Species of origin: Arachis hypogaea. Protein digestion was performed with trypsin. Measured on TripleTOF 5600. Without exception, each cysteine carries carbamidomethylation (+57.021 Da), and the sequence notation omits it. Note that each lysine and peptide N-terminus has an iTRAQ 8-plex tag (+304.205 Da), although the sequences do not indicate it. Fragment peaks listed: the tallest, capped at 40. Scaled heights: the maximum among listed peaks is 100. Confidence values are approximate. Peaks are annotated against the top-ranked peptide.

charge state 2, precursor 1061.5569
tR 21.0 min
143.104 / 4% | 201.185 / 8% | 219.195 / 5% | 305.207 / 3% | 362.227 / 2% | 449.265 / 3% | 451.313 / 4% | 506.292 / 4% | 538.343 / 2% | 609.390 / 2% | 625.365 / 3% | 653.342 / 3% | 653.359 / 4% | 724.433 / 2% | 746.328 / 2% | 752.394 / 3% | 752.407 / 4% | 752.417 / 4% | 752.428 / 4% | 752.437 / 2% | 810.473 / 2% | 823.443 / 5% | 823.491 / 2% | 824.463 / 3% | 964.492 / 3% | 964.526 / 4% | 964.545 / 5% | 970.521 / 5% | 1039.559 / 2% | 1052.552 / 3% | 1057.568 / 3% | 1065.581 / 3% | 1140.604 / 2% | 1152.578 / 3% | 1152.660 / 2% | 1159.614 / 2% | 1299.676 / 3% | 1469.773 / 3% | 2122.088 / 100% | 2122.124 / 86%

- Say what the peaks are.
  precursor (2122.124), b7 (970.521), b6 (823.443), y1 (451.313), b5 (752.428), y6 (964.526), b4 (653.359), b3 (506.292), y9 (1299.676), precursor-H2O++ (1052.552), y8 (1152.578), y7 (1065.581), b2 (449.265), b8 (1057.568), cleaved tag (305.207), a4 (625.365), y11 (1469.773), y2 (538.343), y3 (609.390), b1 (362.227), b9-H2O (1140.604), a5 (724.433), b8-H2O (1039.559)

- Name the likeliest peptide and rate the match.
  GSGFVAFSTPEEASK (confidence 0.99)

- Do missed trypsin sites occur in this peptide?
  Missed cleavages: none.

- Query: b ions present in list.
  b1, b2, b3, b4, b5, b6, b7 and b8.

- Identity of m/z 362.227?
  The peak at m/z 362.227 is b1: the first residue (G), charge 1+.

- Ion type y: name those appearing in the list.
  y1, y2, y3, y6, y7, y8, y9 and y11.